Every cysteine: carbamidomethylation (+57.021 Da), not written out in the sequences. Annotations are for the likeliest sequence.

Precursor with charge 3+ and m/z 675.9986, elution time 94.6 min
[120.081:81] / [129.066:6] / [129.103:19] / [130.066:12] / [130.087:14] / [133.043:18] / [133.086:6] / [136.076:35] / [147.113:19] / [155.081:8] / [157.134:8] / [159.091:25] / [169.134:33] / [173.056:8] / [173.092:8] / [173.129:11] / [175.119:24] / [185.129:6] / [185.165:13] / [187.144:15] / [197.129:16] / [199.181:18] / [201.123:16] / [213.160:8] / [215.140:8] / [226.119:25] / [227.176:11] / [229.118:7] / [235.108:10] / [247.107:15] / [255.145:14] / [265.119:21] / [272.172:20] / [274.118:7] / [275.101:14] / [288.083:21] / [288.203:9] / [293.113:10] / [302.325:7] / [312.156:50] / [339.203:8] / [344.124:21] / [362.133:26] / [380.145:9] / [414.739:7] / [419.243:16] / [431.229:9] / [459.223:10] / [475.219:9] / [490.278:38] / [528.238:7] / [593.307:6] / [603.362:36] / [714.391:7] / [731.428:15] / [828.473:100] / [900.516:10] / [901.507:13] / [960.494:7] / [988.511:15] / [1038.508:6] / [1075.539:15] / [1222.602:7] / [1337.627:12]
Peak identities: [(175.119, "y(1) +R"), (272.172, "y(2) +P"), (419.243, "y(3) +F"), (490.278, "y(4) +A"), (603.362, "y(5) +L"), (731.428, "y(6) +Q"), (828.473, "y(7) +P"), (414.739, "y(7)^2+"), (988.511, "y(8) +C"), (1075.539, "y(9) +S"), (1222.602, "y(10) +F"), (1337.627, "y(11) +D"), (293.113, "b(2) +EY"), (380.145, "b(3) +S"), (255.145, "y(2)-NH3"), (714.391, "y(6)-NH3"), (275.101, "b(2)-H2O"), (362.133, "b(3)-H2O"), (475.219, "b(4)-H2O"), (265.119, "a(2)"), (157.134, "int LA-CO"), (169.134, "int PV-CO"), (173.129, "int SL-CO"), (185.129, "int LA"), (197.129, "int PV"), (201.123, "int SL"), (226.119, "int PQ"), (235.108, "int FS"), (312.156, "int PVD"), (339.203, "int PQL"), (459.223, "int PVDF"), (120.081, "imm. F"), (133.043, "imm. C(cam)"), (136.076, "imm. Y")]
Possible sequences:
1) EYSLPVDFSCPQLAFPR [0.99]
Modifications: only the fixed ones | Matched intensity: 68% | Protein match: Lactosylceramide 4-alpha-galactosyltransferase (A4galt, Q67BJ4) | Location: 62-78 | Protein's organism: Mus musculus | Order not shown by the fragments: E1-Y2, L4-V6

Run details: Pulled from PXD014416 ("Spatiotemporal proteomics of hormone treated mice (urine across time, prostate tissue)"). Derived from Mus musculus. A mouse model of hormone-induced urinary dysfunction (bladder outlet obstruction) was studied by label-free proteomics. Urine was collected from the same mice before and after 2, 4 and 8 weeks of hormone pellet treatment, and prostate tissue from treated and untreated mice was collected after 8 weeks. Conditions of this sample: material: prostate; treatment: untreated; time: 8 weeks. Proteolytic enzyme: trypsin. The mass spectrometer used was Q Exactive, with HCD as the fragmentation method.